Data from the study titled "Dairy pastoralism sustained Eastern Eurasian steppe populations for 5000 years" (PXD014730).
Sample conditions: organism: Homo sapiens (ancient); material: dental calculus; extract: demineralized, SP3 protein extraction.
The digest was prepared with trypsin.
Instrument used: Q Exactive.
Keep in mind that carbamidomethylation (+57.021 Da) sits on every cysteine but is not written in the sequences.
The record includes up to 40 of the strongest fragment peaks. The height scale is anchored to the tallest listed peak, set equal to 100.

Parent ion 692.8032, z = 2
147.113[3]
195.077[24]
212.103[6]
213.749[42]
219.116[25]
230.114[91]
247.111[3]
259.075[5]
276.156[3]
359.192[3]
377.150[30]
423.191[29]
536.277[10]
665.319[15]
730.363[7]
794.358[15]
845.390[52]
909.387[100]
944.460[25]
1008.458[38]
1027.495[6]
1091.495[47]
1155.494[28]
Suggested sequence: TQM[Oxidation]VDEEIM[Oxidation]EK
Match confidence: 99%
Modifications: oxidation on M3 and oxidation on M9
Formula: C55H93N13O24S2
Calculated monoisotopic mass: 1383.5898 Da
Precursor mass error: +1.5 ppm
Backbone bonds with an ion: 9 of 10
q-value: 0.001
Assigned peaks: 909.387 (y7); 230.114 (b2); 845.390 (y7-CH4SO); 1091.495 (y9-CH4SO); 1008.458 (y8); 377.150 (b3); 423.191 (y3); 1155.494 (y9); 219.116 (internal M[Oxidation]V-CO); 944.460 (y8-CH4SO); 665.319 (y5); 794.358 (y6); 536.277 (y4); 730.363 (y6-CH4SO); 212.103 (b2-H2O); 359.192 (y3-CH4SO); 276.156 (y2); 247.111 (internal M[Oxidation]V); 147.113 (y1)